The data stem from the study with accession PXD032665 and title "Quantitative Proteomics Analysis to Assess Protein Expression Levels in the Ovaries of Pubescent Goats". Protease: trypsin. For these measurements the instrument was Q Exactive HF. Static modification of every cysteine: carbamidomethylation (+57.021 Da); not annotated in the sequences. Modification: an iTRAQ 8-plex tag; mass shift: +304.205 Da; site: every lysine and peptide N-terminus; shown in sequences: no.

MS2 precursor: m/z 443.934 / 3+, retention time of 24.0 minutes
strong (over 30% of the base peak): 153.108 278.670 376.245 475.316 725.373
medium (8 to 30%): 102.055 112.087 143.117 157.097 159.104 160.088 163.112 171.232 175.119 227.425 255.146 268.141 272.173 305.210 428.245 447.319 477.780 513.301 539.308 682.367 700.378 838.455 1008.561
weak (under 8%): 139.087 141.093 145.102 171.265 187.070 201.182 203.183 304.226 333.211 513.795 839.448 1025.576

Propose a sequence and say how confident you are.
1) AVLGEQRPR, 0.98

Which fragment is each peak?
mz,ion
102.055,immonium E
112.087,immonium R-NH3
175.119,y1
187.070,internal GE
255.146,y2-NH3
272.173,y2
278.670,y4++
376.245,b1
428.245,y7++
447.319,a2
475.316,b2
477.780,y8++
539.308,y4-NH3
725.373,y6-NH3
838.455,y7-NH3

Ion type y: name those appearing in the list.
y1, y2, y4, y7 and y8.

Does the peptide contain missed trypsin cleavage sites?
No site was missed.

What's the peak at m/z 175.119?
m/z 175.119 is labelled y1, which refers to the last residue (R), charge 1+.